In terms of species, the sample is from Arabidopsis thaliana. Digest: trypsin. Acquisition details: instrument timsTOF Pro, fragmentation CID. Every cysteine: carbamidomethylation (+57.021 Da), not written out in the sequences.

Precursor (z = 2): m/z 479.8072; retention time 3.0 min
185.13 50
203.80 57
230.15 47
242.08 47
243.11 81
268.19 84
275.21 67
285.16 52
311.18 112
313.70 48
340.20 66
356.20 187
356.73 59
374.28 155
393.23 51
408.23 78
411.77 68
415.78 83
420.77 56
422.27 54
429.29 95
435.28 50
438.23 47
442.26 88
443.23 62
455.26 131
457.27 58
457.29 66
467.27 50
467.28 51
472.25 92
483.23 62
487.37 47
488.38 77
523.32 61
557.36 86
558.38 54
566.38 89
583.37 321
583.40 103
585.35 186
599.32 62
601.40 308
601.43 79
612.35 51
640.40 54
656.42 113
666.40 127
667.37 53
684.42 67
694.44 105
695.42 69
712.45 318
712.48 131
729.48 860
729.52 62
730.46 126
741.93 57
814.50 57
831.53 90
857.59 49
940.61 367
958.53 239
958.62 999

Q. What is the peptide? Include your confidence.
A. TKQNIVKK, 0.99

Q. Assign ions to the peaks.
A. {"230.15": "b2", "275.21": "y2", "340.20": "b3-H2O", "356.20": "internal QNI", "356.73": "y6-NH3²⁺", "374.28": "y3", "420.77": "y7-NH3²⁺", "429.29": "y7²⁺", "472.25": "b4", "487.37": "y4", "585.35": "b5", "601.40": "y5", "656.42": "a6", "666.40": "b6-H2O", "667.37": "b6-NH3", "684.42": "b6", "712.45": "y6-NH3", "729.48": "y6", "958.62": "parent"}

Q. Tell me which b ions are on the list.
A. b2, b4, b5 and b6.